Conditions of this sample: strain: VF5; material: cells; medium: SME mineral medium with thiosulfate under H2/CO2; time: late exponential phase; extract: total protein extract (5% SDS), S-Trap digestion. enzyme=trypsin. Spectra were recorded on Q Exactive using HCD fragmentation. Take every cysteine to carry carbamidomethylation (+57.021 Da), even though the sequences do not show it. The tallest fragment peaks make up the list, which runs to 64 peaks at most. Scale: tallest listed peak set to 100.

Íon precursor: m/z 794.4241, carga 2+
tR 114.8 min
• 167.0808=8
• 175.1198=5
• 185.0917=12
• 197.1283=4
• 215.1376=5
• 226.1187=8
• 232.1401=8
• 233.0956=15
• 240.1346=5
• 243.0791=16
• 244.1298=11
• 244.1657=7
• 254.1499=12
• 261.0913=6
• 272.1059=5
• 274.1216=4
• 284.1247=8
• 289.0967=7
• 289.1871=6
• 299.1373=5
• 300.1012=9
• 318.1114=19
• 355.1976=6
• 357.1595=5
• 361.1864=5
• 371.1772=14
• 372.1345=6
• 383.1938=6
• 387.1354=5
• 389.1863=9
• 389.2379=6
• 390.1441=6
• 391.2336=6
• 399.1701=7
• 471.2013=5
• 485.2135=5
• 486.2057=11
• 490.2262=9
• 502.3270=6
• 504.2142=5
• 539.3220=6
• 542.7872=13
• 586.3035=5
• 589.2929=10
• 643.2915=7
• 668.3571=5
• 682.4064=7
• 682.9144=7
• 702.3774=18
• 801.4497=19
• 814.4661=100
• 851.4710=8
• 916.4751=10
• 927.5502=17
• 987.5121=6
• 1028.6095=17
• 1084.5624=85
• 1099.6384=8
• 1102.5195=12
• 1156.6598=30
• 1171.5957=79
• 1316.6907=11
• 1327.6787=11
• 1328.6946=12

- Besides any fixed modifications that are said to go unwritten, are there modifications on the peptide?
  Modifications to report: none.

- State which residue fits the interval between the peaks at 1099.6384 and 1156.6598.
  It works out to 57.0214, which fits glycine (G) (residue mass 57.0215).

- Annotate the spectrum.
  m/z 244.1657: a3
m/z 254.1499: b3-H2O
m/z 289.0967: internal CGA
m/z 389.2379: y3
m/z 390.1441: internal CGAT
m/z 471.2013: b5-H2O
m/z 502.3270: y4
m/z 539.3220: internal PQSLI
m/z 643.2915: b7-H2O
m/z 814.4661: y7
m/z 927.5502: y8
m/z 1028.6095: y9
m/z 1099.6384: y10
m/z 1156.6598: y11
m/z 1316.6907: y12

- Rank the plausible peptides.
  ASLCGATIPQSLIEK - secure

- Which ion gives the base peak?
  m/z 814.4661: y7, the last 7 residues (PQSLIEK), charge 1+.

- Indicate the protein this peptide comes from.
  5,10-methylenetetrahydrofolate reductase (metF, O67422), residues 221 to 235.